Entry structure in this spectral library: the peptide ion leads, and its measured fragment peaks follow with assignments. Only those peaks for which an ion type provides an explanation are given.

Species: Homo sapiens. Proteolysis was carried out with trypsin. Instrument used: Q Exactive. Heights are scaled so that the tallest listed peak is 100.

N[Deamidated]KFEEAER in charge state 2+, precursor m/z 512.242
173.092 2 int EA-CO
175.119 3 y1
201.087 1 int EA
226.119 4 b2-H2O
244.129 2 b2
373.187 2 b3-H2O
391.202 3 b3
446.213 2 y7-NH3 2+
454.728 4 y7 2+
504.243 9 y4
615.270 4 y5-H2O
633.284 31 y5
780.353 100 y6
Confidence in the match: 98%

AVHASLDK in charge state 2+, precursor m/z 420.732
129.103 20 y1-H2O
130.087 14 y1-NH3
143.118 15 a2
147.113 18 y1
159.077 1 int AS
171.114 4 b2
181.109 5 int HA-CO
209.104 23 int HA
244.130 4 y2-H2O
262.141 22 y2
296.136 9 int HAS
308.173 27 b3
326.674 8 y6-H2O 2+
335.681 87 y6 2+
375.227 11 y3
379.209 9 b4
385.216 6 y7 2+
409.222 9 int HASL
462.257 48 y4
466.239 8 b5
533.296 100 y5
670.352 82 y6
Confidence in the match: 99%